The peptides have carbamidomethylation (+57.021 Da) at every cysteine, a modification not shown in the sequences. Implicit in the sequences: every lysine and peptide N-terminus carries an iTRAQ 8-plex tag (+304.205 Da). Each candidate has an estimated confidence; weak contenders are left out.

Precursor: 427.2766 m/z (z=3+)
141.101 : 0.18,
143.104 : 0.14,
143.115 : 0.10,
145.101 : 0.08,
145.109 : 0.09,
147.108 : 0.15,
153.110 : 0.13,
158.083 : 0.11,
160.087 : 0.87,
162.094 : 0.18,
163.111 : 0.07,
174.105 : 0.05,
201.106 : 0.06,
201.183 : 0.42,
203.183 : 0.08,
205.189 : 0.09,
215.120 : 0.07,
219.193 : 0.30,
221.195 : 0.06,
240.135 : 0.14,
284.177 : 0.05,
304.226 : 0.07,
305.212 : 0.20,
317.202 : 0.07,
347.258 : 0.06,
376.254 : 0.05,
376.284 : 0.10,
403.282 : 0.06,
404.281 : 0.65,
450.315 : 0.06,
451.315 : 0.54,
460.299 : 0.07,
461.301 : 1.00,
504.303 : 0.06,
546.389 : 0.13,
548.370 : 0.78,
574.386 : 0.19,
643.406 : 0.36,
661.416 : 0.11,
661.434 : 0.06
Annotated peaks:
451.315 y1
548.370 y2
404.281 b1
461.301 b2
574.386 b3
661.416 b4
643.406 b4-H2O
376.284 a1
546.389 a3
305.212 tag ion
Suggested sequence: VGISAPK
Estimated probability: 99%
PTMs: only the fixed ones | Formula: C44[13C]14H102N14[15N]2O15 | Precursor error: -3.2 ppm | Bond coverage: 6 of 6 | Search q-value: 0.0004 | Measured neutral mass: 1278.808 Da

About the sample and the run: The analysed material came from Mus musculus. Sample details: material: cultured fibroblast cells; time: 24 h treatment; medium: DMEM with 10% fetal bovine serum; mixed in run: normal NIH-3T3 and Ras-transformed NIH-3T3 cells treated with vehicle (DMSO), geldanamycin, PU-H71 or pochoxime A. Digested with trypsin. Acquisition instrument: TripleTOF 5600.